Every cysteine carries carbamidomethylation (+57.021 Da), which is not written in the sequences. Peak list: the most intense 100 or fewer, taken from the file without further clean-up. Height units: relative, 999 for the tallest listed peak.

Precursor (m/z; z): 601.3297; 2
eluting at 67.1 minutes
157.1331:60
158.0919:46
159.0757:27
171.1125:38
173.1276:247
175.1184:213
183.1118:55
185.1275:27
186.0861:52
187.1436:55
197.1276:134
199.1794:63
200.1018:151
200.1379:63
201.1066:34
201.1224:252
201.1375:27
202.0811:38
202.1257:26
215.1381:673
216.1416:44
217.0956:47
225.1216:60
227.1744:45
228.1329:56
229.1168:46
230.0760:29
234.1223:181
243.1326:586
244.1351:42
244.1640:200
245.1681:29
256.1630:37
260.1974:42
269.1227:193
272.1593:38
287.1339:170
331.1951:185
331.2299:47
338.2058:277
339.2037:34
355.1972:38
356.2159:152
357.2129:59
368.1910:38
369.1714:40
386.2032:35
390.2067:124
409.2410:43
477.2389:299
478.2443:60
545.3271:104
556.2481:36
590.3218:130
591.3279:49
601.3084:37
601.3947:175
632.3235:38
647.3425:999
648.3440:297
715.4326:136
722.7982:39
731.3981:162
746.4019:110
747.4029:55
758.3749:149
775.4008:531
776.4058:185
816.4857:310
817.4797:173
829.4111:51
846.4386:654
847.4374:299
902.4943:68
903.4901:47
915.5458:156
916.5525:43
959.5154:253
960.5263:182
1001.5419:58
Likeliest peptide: ELLAQGISSQR
Chance of being right: 0.99
Lower-ranked matches: n/a
Modified residues: none
Elemental formula: C50H88N16O18
Mass error: -1.2 ppm
Matched intensity: 68%
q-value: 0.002
Order not shown by the fragments: E1-L2, S9-Q10
Marked peaks:
157.13: internal LA-28
158.09: y1-17
171.11: internal GI
173.13: internal IS-28
175.12: y1
183.11: internal IS-18
185.13: internal LA
186.09: internal QG
199.18: internal LL-28
200.10: internal AQ
201.11: internal AQ+i
201.12: internal IS
202.13: internal IS+i
215.14: a2
216.14: a2+i
225.12: b2-18
227.17: internal LL
243.13: b2
244.14: b2+i
338.21: b3-18
356.22: b3
386.20: internal QGIS
390.21: y3
409.24: b4-18
477.24: y4
478.24: y4+i
590.32: y5
591.33: y5+i
647.34: y6
648.34: y6+i
758.37: y7-17
775.40: y7
776.41: y7+i
829.41: y8-17
846.44: y8
847.44: y8+i
959.52: y9
960.53: y9+i

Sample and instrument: The digestion used trypsin. Acquired on Q Exactive.